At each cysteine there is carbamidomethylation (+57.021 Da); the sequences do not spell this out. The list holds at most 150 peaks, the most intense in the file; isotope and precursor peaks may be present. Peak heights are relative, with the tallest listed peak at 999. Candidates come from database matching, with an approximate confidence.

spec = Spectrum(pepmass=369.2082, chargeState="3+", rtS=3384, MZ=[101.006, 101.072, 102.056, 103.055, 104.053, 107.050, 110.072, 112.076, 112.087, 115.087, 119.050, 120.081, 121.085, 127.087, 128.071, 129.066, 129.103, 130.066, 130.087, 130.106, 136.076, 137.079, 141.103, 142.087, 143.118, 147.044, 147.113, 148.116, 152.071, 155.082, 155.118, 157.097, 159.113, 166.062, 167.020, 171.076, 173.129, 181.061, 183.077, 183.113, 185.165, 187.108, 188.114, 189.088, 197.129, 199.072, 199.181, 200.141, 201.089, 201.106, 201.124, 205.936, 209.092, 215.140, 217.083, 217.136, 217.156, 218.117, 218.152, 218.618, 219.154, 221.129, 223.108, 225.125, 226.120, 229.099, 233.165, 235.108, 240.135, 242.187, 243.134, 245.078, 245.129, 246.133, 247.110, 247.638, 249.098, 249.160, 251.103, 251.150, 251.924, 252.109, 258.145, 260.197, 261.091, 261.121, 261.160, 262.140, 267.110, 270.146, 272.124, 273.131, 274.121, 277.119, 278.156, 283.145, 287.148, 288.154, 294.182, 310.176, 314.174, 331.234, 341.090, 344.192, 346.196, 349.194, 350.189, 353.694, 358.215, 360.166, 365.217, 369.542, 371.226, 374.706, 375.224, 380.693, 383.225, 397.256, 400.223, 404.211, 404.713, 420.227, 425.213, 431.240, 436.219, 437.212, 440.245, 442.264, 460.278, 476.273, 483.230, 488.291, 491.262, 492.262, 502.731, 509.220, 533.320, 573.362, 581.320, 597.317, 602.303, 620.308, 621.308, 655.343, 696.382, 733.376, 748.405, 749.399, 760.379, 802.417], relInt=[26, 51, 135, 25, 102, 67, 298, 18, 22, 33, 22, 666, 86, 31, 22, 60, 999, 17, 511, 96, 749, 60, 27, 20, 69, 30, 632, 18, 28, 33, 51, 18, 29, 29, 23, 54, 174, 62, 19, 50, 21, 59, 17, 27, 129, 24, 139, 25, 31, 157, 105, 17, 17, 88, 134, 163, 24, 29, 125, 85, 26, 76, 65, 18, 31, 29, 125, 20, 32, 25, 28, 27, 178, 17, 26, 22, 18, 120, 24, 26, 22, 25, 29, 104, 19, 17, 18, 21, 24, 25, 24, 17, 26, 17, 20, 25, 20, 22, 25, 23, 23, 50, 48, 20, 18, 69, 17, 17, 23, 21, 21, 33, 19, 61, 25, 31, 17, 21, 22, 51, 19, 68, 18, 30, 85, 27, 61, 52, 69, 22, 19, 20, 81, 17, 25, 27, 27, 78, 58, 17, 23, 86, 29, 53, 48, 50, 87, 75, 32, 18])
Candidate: PFIKEAAMAK (prob. 99%)
PTMs: none; Chemical formula: C51H84N12O13S; Organism: Homo sapiens; Observed mass: 1104.603 Da
Peak assignments: 147.113: y1, 218.152: y2, 349.194: y3, 420.227: y4, 491.262: y5, 620.308: y6, 748.405: y7, 374.706: y7(2+), 431.240: y8(2+), 245.129: b2, 358.215: b3, 129.103: y1-H2O, 130.087: y1-NH3, 200.141: y2-H2O, 201.124: y2-NH3, 602.303: y6-H2O, 436.219: b8-NH3(2+), 217.136: a2, 272.124: int EAA, 274.121: int AAM, 400.223: int KEAA, 442.264: int IKEA, 102.056: Imm-E, 104.053: Imm-M, 120.081: Imm-F, 121.085: Imm-F+i, 130.106: y1-H2O+i, 148.116: y1+i, 219.154: y2+i, 246.133: b2+i, 492.262: y5+i, 621.308: y6+i

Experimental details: The sample derives from Homo sapiens. Conditions of this sample: method: Q Exactive, LC-MS/MS. Digestion enzyme: trypsin. For these spectra the fragmentation method was HCD.